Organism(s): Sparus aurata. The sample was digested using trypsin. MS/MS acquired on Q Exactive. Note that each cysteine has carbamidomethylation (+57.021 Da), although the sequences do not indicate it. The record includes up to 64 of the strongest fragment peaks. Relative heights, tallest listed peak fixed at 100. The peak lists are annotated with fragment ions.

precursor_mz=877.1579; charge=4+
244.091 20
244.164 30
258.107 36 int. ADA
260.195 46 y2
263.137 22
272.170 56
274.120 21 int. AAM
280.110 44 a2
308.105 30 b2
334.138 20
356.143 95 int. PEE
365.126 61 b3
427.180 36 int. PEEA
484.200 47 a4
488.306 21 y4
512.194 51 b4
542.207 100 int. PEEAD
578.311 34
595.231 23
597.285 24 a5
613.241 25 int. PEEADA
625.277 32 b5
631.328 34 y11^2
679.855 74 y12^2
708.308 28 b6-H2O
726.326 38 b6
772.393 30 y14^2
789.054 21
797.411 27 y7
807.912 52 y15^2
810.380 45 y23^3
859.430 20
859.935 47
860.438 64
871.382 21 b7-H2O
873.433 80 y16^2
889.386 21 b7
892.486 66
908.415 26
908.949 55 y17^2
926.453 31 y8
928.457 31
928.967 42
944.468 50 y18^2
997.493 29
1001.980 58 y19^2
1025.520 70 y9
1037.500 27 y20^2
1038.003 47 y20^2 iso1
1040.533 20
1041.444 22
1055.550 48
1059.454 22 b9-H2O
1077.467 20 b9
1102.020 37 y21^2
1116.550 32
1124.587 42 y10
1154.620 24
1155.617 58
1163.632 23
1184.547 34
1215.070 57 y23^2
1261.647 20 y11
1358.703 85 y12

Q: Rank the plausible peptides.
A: CFGFITYSTPEEADAAMAANPHVVEGHDVELK
P(correct): 99%

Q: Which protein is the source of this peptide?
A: RRM domain-containing protein (A0A671Y6Y4), residues 48 to 79.

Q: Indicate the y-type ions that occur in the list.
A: y2, y4, y7, y8, y9, y10, y11, y12, y14, y15, y16, y17, y18, y19, y20, y21 and y23.